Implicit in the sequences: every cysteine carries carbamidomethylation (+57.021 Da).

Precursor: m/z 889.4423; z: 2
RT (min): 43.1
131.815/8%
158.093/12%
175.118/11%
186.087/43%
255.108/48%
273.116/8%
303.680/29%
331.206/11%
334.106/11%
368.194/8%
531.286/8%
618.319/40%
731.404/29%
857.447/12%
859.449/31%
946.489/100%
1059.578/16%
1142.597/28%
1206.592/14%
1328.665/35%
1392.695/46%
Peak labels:
175.118  y1
331.206  y3
531.286  y5
618.319  y6
731.404  y7
859.449  y8
946.489  y9
1059.578  y10
1206.592  y11
1392.695  y13
186.087  b2
273.116  b3
1328.665  y13-CH4SO
255.108  b3-H2O
368.194  b4-H2O
158.093  a2
334.106  internal-GEM[Oxidation]
Proposed sequence: NASLGEM[Oxidation]ISQLSEAGVR
Match probability: 99%
Modifications: oxidation on M7
Calculated monoisotopic mass: 1776.8676 Da
Precursor error: +1.4 ppm
Matched intensity: 86%
Bonds covered: 12 of 16

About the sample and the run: Source species: Burkholderia sp. H5.7(2011). Two Burkholderia strains isolated from uranium-contaminated soil were grown in microcosms with or without uranyl nitrate to study how they cope with uranium stress. Cell proteomes from treated and untreated cultures at day 1, the time of maximum uranium depletion, were compared by label-free shotgun proteomics alongside genome sequencing. Sample conditions: strain: SRS-46; genome: SAMN08567954; material: cells; treatment: untreated (no uranium); dose: 0 µM uranium; time: 1 day; medium: 4 M medium with 0.04% yeast extract. Protease used: trypsin. The instrument was Q Exactive.